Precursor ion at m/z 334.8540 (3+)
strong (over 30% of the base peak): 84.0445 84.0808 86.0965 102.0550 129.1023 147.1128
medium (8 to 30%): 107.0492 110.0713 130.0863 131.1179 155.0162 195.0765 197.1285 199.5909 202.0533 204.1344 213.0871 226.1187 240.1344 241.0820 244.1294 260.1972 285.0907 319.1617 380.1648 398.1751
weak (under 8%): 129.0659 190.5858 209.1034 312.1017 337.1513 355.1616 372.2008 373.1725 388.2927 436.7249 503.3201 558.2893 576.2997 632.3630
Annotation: [(129.1023, "y1-H2O+"), (86.0965, "immonium L/I"), (84.0808, "immonium K-NH3"), (147.1128, "y1+"), (130.0863, "y1-NH3+"), (226.1187, "b2-H2O+"), (244.1294, "b2+"), (260.1972, "y2+"), (558.2893, "b5+")]
Top hit: KN[Deamidated]LNSNAIK (65%); else KNLN[Deamidated]SNAIK (20%); else KNLNSN[Deamidated]AIK (5%)
Same sequence; the site is what is uncertain.
Neutral mass: 1001.540 Da

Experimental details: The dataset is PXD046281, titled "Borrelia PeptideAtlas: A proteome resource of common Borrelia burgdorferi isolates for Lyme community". The sample material stems from Borreliella burgdorferi. Recorded for this sample: run type: fraction series; strain: B31-5A4; extract: total proteome, high pH reversed-phase fractionation; fraction: fraction 5.